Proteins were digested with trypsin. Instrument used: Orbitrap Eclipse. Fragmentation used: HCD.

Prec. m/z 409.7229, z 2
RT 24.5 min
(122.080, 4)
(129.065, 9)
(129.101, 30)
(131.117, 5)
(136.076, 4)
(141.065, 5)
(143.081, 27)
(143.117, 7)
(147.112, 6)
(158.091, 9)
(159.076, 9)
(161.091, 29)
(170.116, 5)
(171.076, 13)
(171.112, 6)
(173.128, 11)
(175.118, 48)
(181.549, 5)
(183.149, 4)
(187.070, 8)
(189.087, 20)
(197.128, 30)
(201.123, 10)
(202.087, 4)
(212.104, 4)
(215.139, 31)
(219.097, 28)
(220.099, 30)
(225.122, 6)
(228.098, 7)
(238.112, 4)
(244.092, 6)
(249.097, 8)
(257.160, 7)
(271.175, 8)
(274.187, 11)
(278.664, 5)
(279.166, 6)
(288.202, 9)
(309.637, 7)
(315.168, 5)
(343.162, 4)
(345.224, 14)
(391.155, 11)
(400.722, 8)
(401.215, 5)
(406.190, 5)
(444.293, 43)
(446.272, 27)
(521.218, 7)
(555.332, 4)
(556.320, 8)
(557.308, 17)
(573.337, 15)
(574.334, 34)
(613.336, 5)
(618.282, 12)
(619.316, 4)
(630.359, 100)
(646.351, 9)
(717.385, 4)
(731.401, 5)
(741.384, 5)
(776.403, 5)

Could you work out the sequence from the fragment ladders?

The neutral mass of the precursor (m/z 409.7229, 2+) is 817.431 Da.

y series from the C-terminal end, starting value H2O + H+ (19.018):
y1 175.118: +156.100 = R
y2 288.202: +113.084 = L/I
y 444.293: +156.091 = maybe R, or G + V; order not shown
y 573.337: +129.044 = E
y 630.359: +57.022 = G
y 731.401: +101.042 = T
Mass difference, last y ion to MH+: 87.04 = S

So far the sequence reads STGE[156.091 Da]LR, with masses in place of the unread parts. Each L may be isoleucine.

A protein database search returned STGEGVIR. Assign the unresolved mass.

Gap 156.091 -> GV (156.090)
Its calculated mass is 817.429 Da, and the precursor gives 817.431.

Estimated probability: 0.99
Matched peaks: y6 630.359, y1 175.118, y4 444.293, a2 161.091, b2 189.087, y5 573.337, b2-18 171.076, y1-17 158.091, y2 288.202, prec-18^2 400.722, y2-17 271.175, b3-18 228.098, internal-GEG 244.092, y6-17 613.336, prec-17^2 401.215, y7 731.401, internal-GEGV 343.162, y5-18 555.332